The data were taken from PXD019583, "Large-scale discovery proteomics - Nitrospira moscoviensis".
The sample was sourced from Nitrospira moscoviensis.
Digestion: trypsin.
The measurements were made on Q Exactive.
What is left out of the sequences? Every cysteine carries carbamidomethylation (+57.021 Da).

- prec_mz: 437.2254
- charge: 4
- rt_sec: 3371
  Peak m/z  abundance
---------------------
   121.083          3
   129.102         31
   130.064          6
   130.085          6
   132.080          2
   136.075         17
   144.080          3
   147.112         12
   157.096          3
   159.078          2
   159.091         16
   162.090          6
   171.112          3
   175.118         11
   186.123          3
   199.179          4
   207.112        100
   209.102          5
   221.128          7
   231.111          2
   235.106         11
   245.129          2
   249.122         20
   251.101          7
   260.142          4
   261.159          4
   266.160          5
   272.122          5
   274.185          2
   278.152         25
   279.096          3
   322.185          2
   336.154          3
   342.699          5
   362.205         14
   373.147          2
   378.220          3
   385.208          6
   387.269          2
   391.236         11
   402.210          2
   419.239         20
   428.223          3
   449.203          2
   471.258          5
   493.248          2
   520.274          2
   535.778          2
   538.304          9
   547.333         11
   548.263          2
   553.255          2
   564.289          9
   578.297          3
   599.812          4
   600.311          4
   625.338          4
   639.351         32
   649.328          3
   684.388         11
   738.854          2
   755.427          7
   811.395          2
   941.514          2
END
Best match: IGVDYAGEWAHKPFR
Conf.: 90%
Molecular formula: C82H116N22O21
Calculated monoisotopic mass: 1744.8685 Da
Share of listed intensity explained: 30%
Bonds covered: 13 of 14
From protein: Putative 3-methyladenine DNA glycosylase (NITMOv2_0567, A0A0K2G7S1)
Location: 162-176
Organism: Nitrospira moscoviensis
Observed mass: 1744.872 Da
Peak labels: 419.239 (y3), 136.075 (imm. Y), 159.091 (imm. W), 175.118 (y1), 547.333 (y4), 684.388 (y5), 564.289 (y9++), 755.427 (y6), 385.208 (b4), 471.258 (y7++), 342.699 (y5++), 272.122 (int GVD), 600.311 (y10++ M+1), 599.812 (y10++), 378.220 (y6++), 171.112 (b2), 738.854 (y12++), 322.185 (y2), 548.263 (b5), 449.203 (int VDYA), 373.147 (int GEW), 941.514 (y7), 520.274 (a5), 535.778 (y8++), 402.210 (y3-NH3)
Probable co-eluting peptide: SFTFIMK, 2+, precursor 437.23. Ions: 147.112 (y1), 235.106 (b2), 278.152 (y2), 336.154 (b3), 391.236 (y3), 538.304 (y4), 639.351 (y5)